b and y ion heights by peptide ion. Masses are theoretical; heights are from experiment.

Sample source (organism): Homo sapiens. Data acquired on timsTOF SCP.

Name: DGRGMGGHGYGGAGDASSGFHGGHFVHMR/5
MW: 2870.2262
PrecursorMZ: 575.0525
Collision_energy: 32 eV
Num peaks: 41
306.16 30 y2
329.16 11 b3
345.18 34 y5++
384.66 34 b8++
386.18 23 b4
413.17 39 b9++
442.22 12 y7++
443.22 100 y3
470.73 35 y8++
494.71 54 b10++
517.22 19 b5
523.22 53 b11++
539.26 78 y9++
542.29 25 y4
551.73 53 b12++
574.24 28 b6
587.25 46 b13++
612.80 26 y10++
615.76 25 b14++
631.26 99 b7
641.31 38 y11++
673.27 24 b15++
684.82 20 y12++
689.36 12 y5
708.79 41 b16++
728.34 21 y13++
752.31 16 b17++
763.86 49 y14++
768.32 29 b8
821.37 8 y15++
825.34 39 b9
826.41 20 y6
849.88 8 y16++
883.44 9 y7
885.40 36 y17++
897.87 14 b20++
913.91 25 y18++
940.46 20 y8
942.42 18 y19++
988.41 10 b10
1045.43 30 b11

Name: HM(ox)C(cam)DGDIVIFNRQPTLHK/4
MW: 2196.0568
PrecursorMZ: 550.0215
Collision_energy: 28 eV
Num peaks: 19
284.17 34 y2
285.10 33 b2
309.09 42 b5++
366.61 39 b6++
397.26 5 y3
497.28 34 y8++
498.30 11 y4
570.82 29 y9++
595.36 17 y5
617.18 14 b5
627.36 45 y10++
676.89 41 y11++
732.21 100 b6
733.44 29 y12++
819.46 10 y14++
845.29 20 b7
850.39 33 b14++
900.91 25 b15++
944.36 18 b8

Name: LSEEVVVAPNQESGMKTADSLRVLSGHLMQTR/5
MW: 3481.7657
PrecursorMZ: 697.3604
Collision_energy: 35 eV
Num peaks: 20
276.17 51 y2
330.17 80 b3
404.23 39 y3
459.21 100 b4
535.27 36 y4
558.28 61 b5
648.35 6 y5
657.35 39 b6
749.42 48 y13++
756.41 57 b7
785.41 18 y6
806.93 32 y14++
827.45 15 b8
842.43 43 y7
842.45 41 y15++
892.98 77 y16++
924.50 26 b9
929.46 64 y8
1051.05 30 y19++
1159.09 26 y21++

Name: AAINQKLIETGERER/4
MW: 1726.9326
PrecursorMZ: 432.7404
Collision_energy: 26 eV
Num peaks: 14
304.16 39 y2
323.67 62 y5++
374.19 39 y6++
438.71 56 y7++
495.25 100 y8++
551.80 48 y9++
589.31 38 y4
615.84 27 y10++
626.36 65 b6
646.33 51 y5
679.87 50 y11++
736.89 56 y12++
747.37 19 y6
876.42 43 y7